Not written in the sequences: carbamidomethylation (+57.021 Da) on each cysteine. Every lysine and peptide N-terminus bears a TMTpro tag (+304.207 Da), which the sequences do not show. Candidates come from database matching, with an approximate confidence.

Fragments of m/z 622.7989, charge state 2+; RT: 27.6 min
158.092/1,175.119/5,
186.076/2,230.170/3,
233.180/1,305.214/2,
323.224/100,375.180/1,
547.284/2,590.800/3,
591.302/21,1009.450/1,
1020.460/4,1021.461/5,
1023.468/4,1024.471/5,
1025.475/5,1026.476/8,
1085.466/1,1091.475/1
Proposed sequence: EETGM(ox)AMR - 0.30; EETGMAM(ox)R - 0.30; something else - 0.40
Peak annotations, taking the likeliest candidate:
158.092	y1-NH3
175.119	y1
305.214	tag ion
590.800	parent-CH4SO++

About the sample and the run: Organism(s): Homo sapiens. Digestion enzyme: trypsin. Note that the data were acquired on Orbitrap Exploris 480 with HCD fragmentation.